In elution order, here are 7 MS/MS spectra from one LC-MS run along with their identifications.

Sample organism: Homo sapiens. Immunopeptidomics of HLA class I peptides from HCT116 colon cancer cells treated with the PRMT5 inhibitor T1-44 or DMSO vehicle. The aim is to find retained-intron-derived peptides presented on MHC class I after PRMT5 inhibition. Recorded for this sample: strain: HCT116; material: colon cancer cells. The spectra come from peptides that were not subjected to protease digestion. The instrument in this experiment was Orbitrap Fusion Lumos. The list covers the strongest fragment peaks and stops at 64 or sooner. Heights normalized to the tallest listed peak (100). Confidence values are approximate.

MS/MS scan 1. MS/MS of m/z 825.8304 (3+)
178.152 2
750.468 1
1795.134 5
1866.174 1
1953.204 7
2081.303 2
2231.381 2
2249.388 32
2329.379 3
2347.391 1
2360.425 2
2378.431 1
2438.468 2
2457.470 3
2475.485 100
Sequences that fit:
- PEPAKSAPAPKKGSKKAVTKAQKK (strong, 90%)
Elemental formula: C110H195N33O31
Matched intensity: 95%
Matched peaks:
  750.468 y22 3+
  1795.134 y17
  1866.174 y18
  1953.204 y19
  2081.303 y20
  2231.381 y22-H2O
  2249.388 y22
  2329.379 b23
  2360.425 y23-H2O
  2378.431 y23
  2475.485 p

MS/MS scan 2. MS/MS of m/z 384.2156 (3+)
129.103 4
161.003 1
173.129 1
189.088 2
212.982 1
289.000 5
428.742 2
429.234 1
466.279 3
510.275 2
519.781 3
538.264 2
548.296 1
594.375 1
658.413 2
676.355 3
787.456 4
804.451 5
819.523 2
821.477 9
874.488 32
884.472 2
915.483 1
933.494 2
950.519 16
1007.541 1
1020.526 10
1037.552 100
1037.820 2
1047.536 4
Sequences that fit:
- LSEKQRARY (strong, 90%)
Elemental formula: C49H83N17O15
Matched intensity: 66%
Matched peaks:
  173.129 a2
  510.275 y8-H2O 2+
  548.296 y4-NH3
  676.355 y5-NH3
  804.451 y6-NH3
  821.477 y6
  933.494 y7-NH3
  950.519 y7
  1020.526 y8-NH3
  1037.552 y8

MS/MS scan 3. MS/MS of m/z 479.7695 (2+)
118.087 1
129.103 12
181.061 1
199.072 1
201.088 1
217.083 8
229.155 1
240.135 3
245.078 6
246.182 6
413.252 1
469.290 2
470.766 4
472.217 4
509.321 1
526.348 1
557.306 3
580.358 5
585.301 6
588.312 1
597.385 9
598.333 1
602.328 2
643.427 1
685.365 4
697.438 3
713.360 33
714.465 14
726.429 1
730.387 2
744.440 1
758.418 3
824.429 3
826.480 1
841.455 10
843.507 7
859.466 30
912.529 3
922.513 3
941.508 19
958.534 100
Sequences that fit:
- DEARIQKV (very strong, 99%)
Elemental formula: C40H71N13O14
Matched intensity: 69%
Matched peaks:
  118.087 y1
  217.083 a2
  229.155 y2-NH3
  245.078 b2
  246.182 y2
  413.252 y7-H2O 2+
  469.290 internal-ARIQ
  470.766 p-H2O 2+
  472.217 b4
  526.348 internal-RIQK
  557.306 a5
  585.301 b5
  643.427 y5
  685.365 a6
  697.438 y6-NH3
  713.360 b6
  714.465 y6
  824.429 b7-NH3
  826.480 y7-NH3
  841.455 b7
  843.507 y7
  958.534 p

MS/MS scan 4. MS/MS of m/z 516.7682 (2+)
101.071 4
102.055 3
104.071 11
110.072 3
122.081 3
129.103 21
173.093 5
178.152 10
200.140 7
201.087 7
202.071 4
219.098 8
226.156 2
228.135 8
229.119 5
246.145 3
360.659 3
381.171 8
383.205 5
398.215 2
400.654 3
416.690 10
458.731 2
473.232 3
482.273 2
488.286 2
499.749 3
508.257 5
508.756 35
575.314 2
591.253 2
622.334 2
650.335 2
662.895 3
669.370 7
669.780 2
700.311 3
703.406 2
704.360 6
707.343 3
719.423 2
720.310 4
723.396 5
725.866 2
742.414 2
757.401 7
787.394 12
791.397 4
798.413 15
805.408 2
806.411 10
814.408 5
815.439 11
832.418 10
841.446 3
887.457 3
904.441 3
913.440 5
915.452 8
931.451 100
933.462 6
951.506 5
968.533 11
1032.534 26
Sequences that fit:
- KM[Oxidation]FQVHQV (strong, 90%)
Elemental formula: C46H73N13O12S
Matched intensity: 21%
Matched peaks:
  101.071 imm(Q)
  110.072 imm(H)
  228.135 y2-H2O
  229.119 y2-NH3
  246.145 y2
  383.205 y3
  482.273 y4
  508.257 p-NH3 2+
  650.335 b5
  723.396 b6-CH4SO
  757.401 y6
  787.394 b6
  887.457 a7
  904.441 y7
  915.452 b7
  1032.534 p

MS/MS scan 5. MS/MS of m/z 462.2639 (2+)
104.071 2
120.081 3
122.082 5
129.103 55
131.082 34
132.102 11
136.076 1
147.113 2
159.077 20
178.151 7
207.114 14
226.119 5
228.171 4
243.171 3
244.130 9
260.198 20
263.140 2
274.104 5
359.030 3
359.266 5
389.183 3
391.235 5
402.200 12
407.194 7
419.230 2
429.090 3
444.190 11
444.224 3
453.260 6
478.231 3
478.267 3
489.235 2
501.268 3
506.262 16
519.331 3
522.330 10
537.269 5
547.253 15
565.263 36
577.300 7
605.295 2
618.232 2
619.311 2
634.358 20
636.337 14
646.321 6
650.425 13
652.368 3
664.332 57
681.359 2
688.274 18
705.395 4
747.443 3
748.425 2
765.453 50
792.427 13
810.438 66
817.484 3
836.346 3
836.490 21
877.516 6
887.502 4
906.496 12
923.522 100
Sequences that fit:
- SADKYVKI (very strong, 99%)
Elemental formula: C42H70N10O13
Matched intensity: 65%
Matched peaks:
  131.082 a2
  132.102 y1
  136.076 imm(Y)
  159.077 b2
  228.171 internal-VK
  243.171 y2-NH3
  244.130 internal-DK
  260.198 y2
  263.140 internal-YV
  274.104 b3
  359.266 y3
  391.235 internal-KYV
  402.200 b4
  407.194 internal-DKY
  453.260 p-H2O 2+
  478.231 internal-ADKY
  506.262 internal-DKYV
  519.331 internal-KYVK
  522.330 y4
  537.269 a5
  547.253 b5-H2O
  565.263 b5
  636.337 a6
  646.321 b6-H2O
  650.425 y5
  664.332 b6
  747.443 y6-H2O
  748.425 y6-NH3
  765.453 y6
  792.427 b7
  836.490 y7
  923.522 p

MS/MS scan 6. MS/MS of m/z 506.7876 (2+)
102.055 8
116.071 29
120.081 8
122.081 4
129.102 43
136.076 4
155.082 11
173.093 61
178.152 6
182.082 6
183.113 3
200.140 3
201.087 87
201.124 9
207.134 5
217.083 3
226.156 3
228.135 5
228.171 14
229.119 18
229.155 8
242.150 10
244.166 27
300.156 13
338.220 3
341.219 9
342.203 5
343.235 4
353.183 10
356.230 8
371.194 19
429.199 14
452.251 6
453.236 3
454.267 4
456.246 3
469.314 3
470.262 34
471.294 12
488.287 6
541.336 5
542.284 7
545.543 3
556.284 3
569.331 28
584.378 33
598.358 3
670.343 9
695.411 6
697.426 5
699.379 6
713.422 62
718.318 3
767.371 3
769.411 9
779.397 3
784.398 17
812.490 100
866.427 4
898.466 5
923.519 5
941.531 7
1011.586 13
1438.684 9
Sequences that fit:
- AEVEIQVKP (very strong, 99%)
Elemental formula: C45H77N11O15
Matched intensity: 74%
Matched peaks:
  102.055 imm(E)
  116.071 y1
  173.093 a2
  200.140 internal-QV-CO
  201.087 b2
  201.124 internal-EV-CO
  226.156 y2-H2O
  228.135 internal-QV
  228.171 internal-VK
  229.119 internal-EV
  242.150 internal-IQ
  244.166 y2
  300.156 b3
  341.219 internal-IQV
  342.203 internal-VEI
  343.235 y3
  353.183 internal-EIQ-H2O
  356.230 internal-QVK
  371.194 internal-EIQ
  429.199 b4
  454.267 y4-NH3
  469.314 internal-IQVK
  470.262 internal-VEIQ
  471.294 y4
  542.284 b5
  584.378 y5
  670.343 b6
  695.411 y6-H2O
  713.422 y6
  769.411 b7
  812.490 y7
  923.519 y8-H2O
  941.531 y8

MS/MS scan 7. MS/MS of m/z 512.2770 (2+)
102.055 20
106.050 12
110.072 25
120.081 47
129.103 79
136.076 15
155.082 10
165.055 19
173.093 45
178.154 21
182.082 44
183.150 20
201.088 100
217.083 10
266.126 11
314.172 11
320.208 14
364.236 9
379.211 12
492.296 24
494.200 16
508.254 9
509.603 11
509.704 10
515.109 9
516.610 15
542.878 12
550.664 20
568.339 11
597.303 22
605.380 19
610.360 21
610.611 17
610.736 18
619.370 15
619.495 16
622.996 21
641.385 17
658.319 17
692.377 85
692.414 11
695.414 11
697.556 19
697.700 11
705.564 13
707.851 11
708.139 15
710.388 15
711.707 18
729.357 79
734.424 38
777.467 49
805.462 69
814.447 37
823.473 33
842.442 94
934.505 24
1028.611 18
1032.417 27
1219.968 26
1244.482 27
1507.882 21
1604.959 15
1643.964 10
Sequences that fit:
- AELIHQIEA (very strong, 99%)
Elemental formula: C45H74N12O15
Matched intensity: 34%
Matched peaks:
  102.055 imm(E)
  110.072 imm(H)
  173.093 a2
  201.088 b2
  314.172 b3
  364.236 internal-LIH
  379.211 internal-IHQ
  492.296 internal-LIHQ
  508.254 internal-HQIE
  597.303 y5
  692.377 b6
  710.388 y6
  777.467 a7
  805.462 b7
  823.473 y7
  934.505 b8